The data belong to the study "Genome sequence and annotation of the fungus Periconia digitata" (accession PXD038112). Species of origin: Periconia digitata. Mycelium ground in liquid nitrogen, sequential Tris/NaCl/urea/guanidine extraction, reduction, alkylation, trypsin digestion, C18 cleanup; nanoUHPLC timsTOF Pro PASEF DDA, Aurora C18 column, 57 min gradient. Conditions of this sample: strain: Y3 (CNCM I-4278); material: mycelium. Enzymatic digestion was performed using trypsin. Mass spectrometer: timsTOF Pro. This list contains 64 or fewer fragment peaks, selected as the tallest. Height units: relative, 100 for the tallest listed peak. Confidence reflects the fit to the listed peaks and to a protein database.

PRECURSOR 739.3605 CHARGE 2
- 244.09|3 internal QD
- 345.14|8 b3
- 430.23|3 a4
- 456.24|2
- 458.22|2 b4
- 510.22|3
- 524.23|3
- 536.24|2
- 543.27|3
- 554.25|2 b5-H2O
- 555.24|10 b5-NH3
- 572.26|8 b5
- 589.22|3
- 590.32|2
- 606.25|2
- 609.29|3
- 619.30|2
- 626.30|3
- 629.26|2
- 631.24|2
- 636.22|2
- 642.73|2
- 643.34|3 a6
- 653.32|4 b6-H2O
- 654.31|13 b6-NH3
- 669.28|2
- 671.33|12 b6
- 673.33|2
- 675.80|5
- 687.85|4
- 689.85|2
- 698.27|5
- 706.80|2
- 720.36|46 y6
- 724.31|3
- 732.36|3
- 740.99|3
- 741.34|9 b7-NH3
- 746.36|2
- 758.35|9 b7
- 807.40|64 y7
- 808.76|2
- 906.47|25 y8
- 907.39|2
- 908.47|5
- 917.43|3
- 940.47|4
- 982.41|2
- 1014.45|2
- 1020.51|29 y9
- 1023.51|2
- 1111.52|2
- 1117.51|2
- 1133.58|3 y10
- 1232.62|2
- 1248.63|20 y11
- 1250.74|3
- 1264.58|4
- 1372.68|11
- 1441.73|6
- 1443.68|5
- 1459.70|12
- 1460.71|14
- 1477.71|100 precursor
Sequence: TQDLNVSPVYDAR
Match probability: 99%
Chemical formula: C63H100N18O23
Precursor error: -9.8 ppm
Bond coverage: 6 of 12
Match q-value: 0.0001
From protein: 1,4-alpha-glucan-branching enzyme (PDIGIT_LOCUS4141, A0A9W4U7Z1)
Taxon: Periconia digitata
Cleavage: one end was not made by the enzyme
Residues whose order the peaks leave open: T1-Q2, P8-R13